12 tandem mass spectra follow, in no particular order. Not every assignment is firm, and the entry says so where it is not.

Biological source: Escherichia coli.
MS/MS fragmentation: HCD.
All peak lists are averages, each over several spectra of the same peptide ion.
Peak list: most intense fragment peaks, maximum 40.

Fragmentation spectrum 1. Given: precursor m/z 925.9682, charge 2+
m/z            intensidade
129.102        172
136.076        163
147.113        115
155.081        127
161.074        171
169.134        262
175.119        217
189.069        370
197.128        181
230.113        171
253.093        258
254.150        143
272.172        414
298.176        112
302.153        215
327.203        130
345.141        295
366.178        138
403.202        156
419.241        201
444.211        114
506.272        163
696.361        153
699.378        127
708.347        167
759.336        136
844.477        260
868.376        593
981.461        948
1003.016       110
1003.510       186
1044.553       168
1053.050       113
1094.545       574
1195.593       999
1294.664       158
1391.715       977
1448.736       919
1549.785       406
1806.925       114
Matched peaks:
internal GP 155.081
a2 161.074
internal PV-CO 169.134
y1 175.119
b2 189.069
internal PV 197.128
internal GPV 254.150
y2 272.172
internal PVT 298.176
b3 302.153
b4 403.202
y3 419.241
y4 506.272
y11++ 696.361
y5 708.347
y6 868.376
y7 981.461
y8 1094.545
y9 1195.593
y10 1294.664
y11 1391.715
y12 1448.736
y13 1549.785
Suggested sequence: GMLTGPVTILC(cam)W(ox)SFPR - 0.99
Elemental formula: C84H131N21O22S2
Protein match: 5-methyltetrahydropteroyltriglutamate--homocysteine methyltransferase (metE, P25665)
Residues: 550-565
Protein's organism: Escherichia coli

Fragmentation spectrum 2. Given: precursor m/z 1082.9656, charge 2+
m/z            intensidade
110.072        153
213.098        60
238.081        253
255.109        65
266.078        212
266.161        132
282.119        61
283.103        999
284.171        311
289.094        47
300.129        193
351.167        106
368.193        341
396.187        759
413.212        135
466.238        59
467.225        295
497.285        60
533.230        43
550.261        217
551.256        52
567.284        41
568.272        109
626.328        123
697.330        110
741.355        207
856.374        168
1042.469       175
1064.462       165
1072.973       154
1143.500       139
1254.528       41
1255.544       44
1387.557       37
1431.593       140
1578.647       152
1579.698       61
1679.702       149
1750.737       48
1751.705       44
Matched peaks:
H immonium 110.072
y2-H2O 266.161
b2-H2O 283.103
y2 284.171
b3-H2O 396.187
b4-H2O 467.225
y4 497.285
b5-H2O 568.272
y5 626.328
y6 741.355
y7 856.374
y8 1042.469
y9 1143.500
y10-NH3 1254.528
y10-NH3 isotope 1255.544
y12 1579.698
y14 1751.705
Suggested sequence: (cm)-QNLATFC(cm)QTWDDENVHK - 0.99
Elemental formula: C92H133N25O34S

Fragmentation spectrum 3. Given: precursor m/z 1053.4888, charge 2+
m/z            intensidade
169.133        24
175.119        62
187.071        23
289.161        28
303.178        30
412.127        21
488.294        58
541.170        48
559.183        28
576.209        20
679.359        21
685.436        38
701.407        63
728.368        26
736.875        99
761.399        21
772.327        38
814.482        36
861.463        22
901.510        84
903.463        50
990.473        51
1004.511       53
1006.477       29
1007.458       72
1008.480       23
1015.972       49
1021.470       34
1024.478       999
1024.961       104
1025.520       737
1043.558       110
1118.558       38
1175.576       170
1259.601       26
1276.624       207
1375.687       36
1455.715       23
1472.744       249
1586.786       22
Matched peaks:
y1 175.119
y2 303.178
b6-NH3 559.183
b6 576.209
b8 772.327
y18-H2O++ 1015.972
Suggested sequence: GMGESNPVTGNTC(cam)DNVK(me3)QR - 0.90
Elemental formula: C83H140N28O32S2
Protein match: Outer membrane protein A (ompA, P0A910)
Residues: 299-317
Protein's organism: Escherichia coli

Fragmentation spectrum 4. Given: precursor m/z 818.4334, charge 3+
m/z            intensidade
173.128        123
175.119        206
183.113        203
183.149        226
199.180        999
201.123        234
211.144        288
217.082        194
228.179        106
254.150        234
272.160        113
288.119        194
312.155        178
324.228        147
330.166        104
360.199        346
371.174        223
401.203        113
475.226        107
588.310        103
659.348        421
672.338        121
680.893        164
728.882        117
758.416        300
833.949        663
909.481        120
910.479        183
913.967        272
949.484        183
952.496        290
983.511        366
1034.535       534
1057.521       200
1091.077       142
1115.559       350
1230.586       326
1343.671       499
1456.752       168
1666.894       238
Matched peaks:
internal LS-CO 173.128
y1 175.119
internal LS-H2O 183.113
internal PL-CO 183.149
a2 199.180
internal LS 201.123
internal PL 211.144
internal SE 217.082
internal SEA 288.119
internal LSE-H2O 312.155
internal PLI 324.228
internal LSE 330.166
y3 360.199
internal C(cam)PL 371.174
internal LSEA 401.203
y4 475.226
y5 588.310
y6 659.348
y11++ 672.338
y12++ 728.882
y7 758.416
y14++ 833.949
y15++ 913.967
y16++ 949.484
y8 952.496
y18++ 1057.521
y9 1115.559
y10 1230.586
y11 1343.671
y12 1456.752
y14 1666.894
Suggested sequence: LLLSEAC(cam)PLILDYH(cam)VALDNAR - 0.99
Elemental formula: C109H177N29O33S
Protein match: Adenylosuccinate synthetase (purA, P0A7D4)
Residues: 98-118
Protein's organism: Escherichia coli

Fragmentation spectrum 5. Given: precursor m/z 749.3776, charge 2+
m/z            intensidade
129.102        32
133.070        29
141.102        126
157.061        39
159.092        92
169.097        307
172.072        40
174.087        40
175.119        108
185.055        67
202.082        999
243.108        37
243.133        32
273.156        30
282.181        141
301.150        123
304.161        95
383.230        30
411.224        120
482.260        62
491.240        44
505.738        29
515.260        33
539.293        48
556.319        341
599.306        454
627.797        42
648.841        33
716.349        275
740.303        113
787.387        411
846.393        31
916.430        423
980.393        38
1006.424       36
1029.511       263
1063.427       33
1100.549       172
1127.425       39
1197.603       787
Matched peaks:
internal PA-CO 141.102
internal PA 169.097
a2 174.087
y1 175.119
b2-NH3 185.055
b2 202.082
internal LE 243.133
a3 273.156
internal PAL 282.181
b3 301.150
internal PALE 411.224
internal PALEA 482.260
y8++ 515.260
y4-NH3 539.293
y4 556.319
y10++ 599.306
y11++ 648.841
y5 716.349
y6 787.387
y7 916.430
y8 1029.511
y9 1100.549
y10 1197.603
Suggested sequence: SNVPALEAC(cam)PQK(fo)R - 0.99
Elemental formula: C62H104N20O21S
Protein match: Small ribosomal subunit protein uS12 (rpsL, P0A7S3)
Residues: 19-31
Protein's organism: Escherichia coli

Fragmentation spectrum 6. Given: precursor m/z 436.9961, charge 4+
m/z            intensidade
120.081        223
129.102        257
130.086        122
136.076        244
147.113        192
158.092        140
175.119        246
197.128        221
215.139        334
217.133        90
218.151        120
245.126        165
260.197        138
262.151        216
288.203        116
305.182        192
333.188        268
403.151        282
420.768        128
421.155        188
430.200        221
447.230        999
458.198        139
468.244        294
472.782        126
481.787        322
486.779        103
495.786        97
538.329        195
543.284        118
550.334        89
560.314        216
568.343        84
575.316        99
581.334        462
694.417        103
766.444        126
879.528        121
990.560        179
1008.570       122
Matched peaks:
y1-NH3 158.092
y1 175.119
a2 215.139
y2-NH3 245.126
y2 262.151
y3 333.188
y4-NH3 430.200
y4 447.230
y5-NH3 543.284
y5 560.314
b10-CH4SO 1008.570
Suggested sequence: EISLM(ox)KPGSLLINASR - 0.90
Elemental formula: C75H133N21O24S
Protein match: D-3-phosphoglycerate dehydrogenase (serA, P0A9T0)
Residues: 225-240
Protein's organism: Escherichia coli

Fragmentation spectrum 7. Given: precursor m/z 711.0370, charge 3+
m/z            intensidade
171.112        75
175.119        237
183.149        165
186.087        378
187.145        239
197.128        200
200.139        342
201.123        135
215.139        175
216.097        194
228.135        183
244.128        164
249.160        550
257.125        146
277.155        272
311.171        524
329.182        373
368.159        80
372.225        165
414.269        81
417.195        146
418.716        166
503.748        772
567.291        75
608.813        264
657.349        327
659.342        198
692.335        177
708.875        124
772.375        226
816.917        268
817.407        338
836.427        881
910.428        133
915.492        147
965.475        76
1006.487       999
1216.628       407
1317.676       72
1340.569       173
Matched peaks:
y3++ 171.112
a2 187.145
b2-H2O 197.128
b2 215.139
y4++ 249.160
b3-H2O 311.171
b3 329.182
internal TDVT 417.195
y5 657.349
Suggested sequence: ITNITDVTPIPHN(deam)GC(cam)RPPK - 0.55 / ITNITDVTPIPHNGC(cam)R(cit)PPK - 0.30
The site of the modification is ambiguous.
Protein match: Small ribosomal subunit protein uS11 (rpsK, P0A7R9)
Residues: 107-125
Protein's organism: Escherichia coli

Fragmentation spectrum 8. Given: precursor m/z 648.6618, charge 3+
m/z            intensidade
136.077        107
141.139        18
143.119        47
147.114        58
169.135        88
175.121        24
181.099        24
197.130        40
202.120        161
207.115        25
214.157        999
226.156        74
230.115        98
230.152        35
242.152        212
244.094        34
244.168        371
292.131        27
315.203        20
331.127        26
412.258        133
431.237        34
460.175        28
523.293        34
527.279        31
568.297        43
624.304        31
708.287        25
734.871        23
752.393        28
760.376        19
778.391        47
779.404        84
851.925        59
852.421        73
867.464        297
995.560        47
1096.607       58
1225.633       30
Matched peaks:
y1 147.114
a2 214.157
y2-H2O 226.156
internal TK 230.152
b2 242.152
internal GGE 244.094
y2 244.168
internal FSG 292.131
y3 315.203
internal SGGE 331.127
y4 412.258
y5-NH3 523.293
internal PTEQPA 624.304
y14++ 734.871
y7-H2O 752.393
y15++ 778.391
y16++ 851.925
y16++ isotope 852.421
y8 867.464
y9 995.560
y10 1096.607
Suggested sequence: (cam)-ALFSGGEETKPTEQPAPK - 0.99
Elemental formula: C85H134N22O30
Protein match: Ribonuclease E (rne, P21513)
Residues: 580-597
Protein's organism: Escherichia coli

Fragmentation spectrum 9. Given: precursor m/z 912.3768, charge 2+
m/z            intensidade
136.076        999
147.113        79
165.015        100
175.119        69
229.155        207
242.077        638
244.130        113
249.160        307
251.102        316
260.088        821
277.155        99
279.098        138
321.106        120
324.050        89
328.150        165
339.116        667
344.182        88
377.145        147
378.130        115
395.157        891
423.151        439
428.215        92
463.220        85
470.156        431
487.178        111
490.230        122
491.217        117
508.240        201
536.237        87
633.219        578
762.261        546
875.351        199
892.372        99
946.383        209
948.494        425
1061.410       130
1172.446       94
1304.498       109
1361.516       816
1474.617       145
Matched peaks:
Y immonium 136.076
y1 147.113
b3-H2O 242.077
b3 260.088
a4 395.157
b4 423.151
internal QDAI 428.215
a5 508.240
b5 536.237
y15-NH3++ 875.351
Suggested sequence: GSDYIGDQDAIEYM(ox)CK - 0.90
Elemental formula: C76H114N18O30S2
Protein match: Succinate dehydrogenase flavoprotein subunit (sdhA, P0AC41)
Residues: 75-90
Protein's organism: Escherichia coli

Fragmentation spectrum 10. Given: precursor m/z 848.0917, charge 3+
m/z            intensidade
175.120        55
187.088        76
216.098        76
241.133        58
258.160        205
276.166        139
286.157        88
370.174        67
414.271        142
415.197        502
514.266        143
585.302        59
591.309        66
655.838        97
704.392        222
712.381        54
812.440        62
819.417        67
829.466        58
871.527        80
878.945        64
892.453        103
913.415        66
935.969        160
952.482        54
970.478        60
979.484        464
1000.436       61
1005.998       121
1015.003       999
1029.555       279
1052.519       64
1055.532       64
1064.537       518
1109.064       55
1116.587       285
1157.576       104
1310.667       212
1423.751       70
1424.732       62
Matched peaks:
y1 175.120
y2-H2O 258.160
y2 276.166
internal WV 286.157
b3 415.197
b4 514.266
b5 585.302
y5 591.309
y11++ 655.838
y6 704.392
y12++ 712.381
y14++ 812.440
y7 819.417
y15++ 892.453
y16++ 935.969
y17-H2O++ 970.478
y17++ 979.484
y18-H2O++ 1005.998
y18++ 1015.003
y9 1029.555
y19-H2O++ 1055.532
y19++ 1064.537
y10 1116.587
y20++ 1157.576
y11 1310.667
y12 1423.751
y12 isotope 1424.732
Suggested sequence: DLWVASSC(cam)SLLH(cam)SPIDLSVETR - 0.99
Elemental formula: C110H176N30O37S
Protein match: 5-methyltetrahydropteroyltriglutamate--homocysteine methyltransferase (metE, P25665)
Residues: 316-337
Protein's organism: Escherichia coli

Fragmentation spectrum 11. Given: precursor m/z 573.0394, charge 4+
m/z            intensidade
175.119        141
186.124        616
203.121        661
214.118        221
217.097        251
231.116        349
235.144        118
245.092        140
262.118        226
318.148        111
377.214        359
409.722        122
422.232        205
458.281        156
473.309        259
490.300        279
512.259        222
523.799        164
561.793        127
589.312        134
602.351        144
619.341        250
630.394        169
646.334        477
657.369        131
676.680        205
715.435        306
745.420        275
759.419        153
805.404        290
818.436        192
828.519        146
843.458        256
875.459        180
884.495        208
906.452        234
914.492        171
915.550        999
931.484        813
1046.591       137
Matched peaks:
y1 175.119
b2-NH3 245.092
b2 262.118
y3 377.214
y4 490.300
y5 619.341
y18+++ 676.680
y7 805.404
y8 906.452
Suggested sequence: FNPPKVEGK(cam)DDVTGEELTTR - 0.20 / FNPPK(cam)VEGKDDVTGEELTTR - 0.20 / FNPPKVE(cam)GKDDVTGEELTTR - 0.15 / FNPPKVEGKDD(cam)VTGEELTTR - 0.15
The site of the modification is ambiguous.

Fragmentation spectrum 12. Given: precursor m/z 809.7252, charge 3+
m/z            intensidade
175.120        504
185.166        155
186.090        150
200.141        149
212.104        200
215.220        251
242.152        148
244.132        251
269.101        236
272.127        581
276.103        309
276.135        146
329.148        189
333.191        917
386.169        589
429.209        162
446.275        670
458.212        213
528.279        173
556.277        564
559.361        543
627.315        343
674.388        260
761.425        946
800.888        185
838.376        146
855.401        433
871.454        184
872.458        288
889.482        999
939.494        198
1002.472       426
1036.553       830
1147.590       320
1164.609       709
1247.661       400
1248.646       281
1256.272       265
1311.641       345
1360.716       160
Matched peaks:
y1 175.120
internal AN 186.090
internal AVA 242.152
internal M(ox)Q 276.103
internal QF 276.135
y3 333.191
y4 446.275
y5 559.361
y6 674.388
y7 761.425
b9-H2O 838.376
y8-NH3 872.458
y8 889.482
y9 1036.553
y10-NH3 1147.590
y10 1164.609
y11-CH4SO 1247.661
y11-CH4SO isotope 1248.646
y11 1311.641
y12-CH4SO 1360.716
Suggested sequence: (cm)-VDGGAVANNFLM(ox)QFQSDILGTR - 0.90
Elemental formula: C104H163N29O36S
Protein match: Glycerol kinase (glpK, P0A6F3)
Residues: 409-430
Protein's organism: Escherichia coli